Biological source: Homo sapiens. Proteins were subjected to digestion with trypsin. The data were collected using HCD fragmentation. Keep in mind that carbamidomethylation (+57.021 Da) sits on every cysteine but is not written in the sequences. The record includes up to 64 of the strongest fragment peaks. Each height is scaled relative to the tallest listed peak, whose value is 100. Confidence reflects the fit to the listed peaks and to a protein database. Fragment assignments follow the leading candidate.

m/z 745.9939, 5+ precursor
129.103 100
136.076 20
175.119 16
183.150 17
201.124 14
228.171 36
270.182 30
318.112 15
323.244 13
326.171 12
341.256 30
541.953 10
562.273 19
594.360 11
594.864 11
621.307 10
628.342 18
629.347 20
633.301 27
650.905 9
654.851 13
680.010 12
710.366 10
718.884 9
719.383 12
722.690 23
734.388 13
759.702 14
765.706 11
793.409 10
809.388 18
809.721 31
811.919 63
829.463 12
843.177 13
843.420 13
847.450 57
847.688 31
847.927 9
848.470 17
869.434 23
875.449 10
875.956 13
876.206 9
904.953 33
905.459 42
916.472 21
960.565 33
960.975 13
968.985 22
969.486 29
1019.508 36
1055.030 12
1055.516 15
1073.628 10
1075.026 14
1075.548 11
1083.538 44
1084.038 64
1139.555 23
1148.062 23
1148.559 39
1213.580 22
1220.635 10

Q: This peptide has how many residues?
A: Its length is 32 residues.

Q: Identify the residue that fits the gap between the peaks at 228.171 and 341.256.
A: Here the gap is 113.085, a match for leucine or isoleucine (L/I) with its residue mass of 113.084.

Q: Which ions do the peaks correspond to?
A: 175.119 -> y1 +R, 562.273 -> y4 +YHS, 916.472 -> y7 +PKE, 654.851 -> y10 2+ +HRV, 718.884 -> y11 2+ +Q, 811.919 -> y12 2+ +W, 869.434 -> y13 2+ +D, 904.953 -> y14 2+ +A, 968.985 -> y15 2+ +Q, 1019.508 -> y16 2+ +T, 680.010 -> y16 3+, 1055.030 -> y17 2+ +A, 1083.538 -> y18 2+ +G, 722.690 -> y18 3+, 1148.062 -> y19 2+ +E, 765.706 -> y19 3+, 1213.580 -> y20 2+ +M, 809.388 -> y20 3+, 228.171 -> b2 +VK, 341.256 -> b3 +I, 594.360 -> b11 2+, 650.905 -> b12 2+ +I, 710.366 -> y11-NH3 2+, 1075.026 -> y18-NH3 2+, 1139.555 -> y19-NH3 2+, 323.244 -> b3-H2O, 318.112 -> internal-MEG, 326.171 -> internal-PLD, 136.076 -> Imm-Y, 594.864 -> b11 2+ 13C, 719.383 -> y11 2+ 13C, 809.721 -> y20 3+ 13C, 905.459 -> y14 2+ 13C, 969.486 -> y15 2+ 13C, 1084.038 -> y18 2+ 13C, 1148.559 -> y19 2+ 13C

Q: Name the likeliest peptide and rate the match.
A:
1. VKIPLDHGTLLIMEGATQADWQHRVPKEYHSR (0.99)

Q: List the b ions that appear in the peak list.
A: b2, b3, b11 and b12.

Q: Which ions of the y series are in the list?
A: y1, y4, y7, y10, y11, y12, y13, y14, y15, y16, y17, y18, y19 and y20.

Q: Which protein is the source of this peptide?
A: Alpha-ketoglutarate-dependent dioxygenase alkB homolog 3 (ALKBH3, Q96Q83), residues 235 to 266.